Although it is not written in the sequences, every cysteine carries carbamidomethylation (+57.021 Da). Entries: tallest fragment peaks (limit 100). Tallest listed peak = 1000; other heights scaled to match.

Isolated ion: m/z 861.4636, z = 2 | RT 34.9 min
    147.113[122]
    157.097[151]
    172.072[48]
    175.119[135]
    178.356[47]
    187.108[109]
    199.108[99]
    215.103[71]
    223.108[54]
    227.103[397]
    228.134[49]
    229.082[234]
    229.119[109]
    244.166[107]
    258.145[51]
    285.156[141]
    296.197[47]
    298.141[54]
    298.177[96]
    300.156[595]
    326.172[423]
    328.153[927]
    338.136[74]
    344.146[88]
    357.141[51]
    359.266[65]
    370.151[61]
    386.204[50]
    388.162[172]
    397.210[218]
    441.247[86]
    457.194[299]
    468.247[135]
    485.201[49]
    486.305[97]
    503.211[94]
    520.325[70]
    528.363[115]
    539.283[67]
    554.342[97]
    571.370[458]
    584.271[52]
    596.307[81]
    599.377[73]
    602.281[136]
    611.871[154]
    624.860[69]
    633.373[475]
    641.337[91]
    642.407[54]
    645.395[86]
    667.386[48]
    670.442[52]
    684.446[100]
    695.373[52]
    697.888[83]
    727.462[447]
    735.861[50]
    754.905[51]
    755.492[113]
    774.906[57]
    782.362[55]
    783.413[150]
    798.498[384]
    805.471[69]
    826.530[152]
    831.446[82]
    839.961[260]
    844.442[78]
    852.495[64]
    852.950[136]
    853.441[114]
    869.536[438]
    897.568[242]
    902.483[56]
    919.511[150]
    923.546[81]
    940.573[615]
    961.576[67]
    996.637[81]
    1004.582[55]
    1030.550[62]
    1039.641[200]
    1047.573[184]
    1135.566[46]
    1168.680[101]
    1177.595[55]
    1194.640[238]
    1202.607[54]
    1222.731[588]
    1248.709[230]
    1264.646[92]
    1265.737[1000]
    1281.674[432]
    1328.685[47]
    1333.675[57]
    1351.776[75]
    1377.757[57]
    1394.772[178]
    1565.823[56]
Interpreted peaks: 147.113 -> y1 +K; 486.305 -> y4 +PNK; 642.407 -> y5 +R; 805.471 -> y6 +Y; 919.511 -> y7 +N; 1047.573 -> y8 +Q; 1194.640 -> y9 +F; 1281.674 -> y10 +S; 641.337 -> y10(2+); 1394.772 -> y11 +L; 697.888 -> y11(2+); 754.905 -> y12(2+) +N; 1565.823 -> y13 +G; 783.413 -> y13(2+); 157.097 -> b1 +(carb)-I; 441.247 -> b4 +GNL; 1333.675 -> b11; 902.483 -> y7-NH3; 1030.550 -> y8-NH3; 1264.646 -> y10-NH3; 774.906 -> y13-NH3(2+); 852.950 -> p-NH3(2+)
Sequence: (carb)-IGNLSFQNYRPNKK
Certainty: 85%
Other possibilities: -
PTMs: carbamylation on the N-terminus; Formula: C76H120N24O22; Error: +6.8 ppm; Bonds covered: 12 of 13; Order taken from the database: N12-K13

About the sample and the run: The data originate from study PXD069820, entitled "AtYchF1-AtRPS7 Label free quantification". Organism: Arabidopsis thaliana. Conditions of this sample: material: whole seedlings; time: 11 days old. Proteolysis: trypsin. MS instrument: Orbitrap Fusion Lumos | fragmentation: HCD.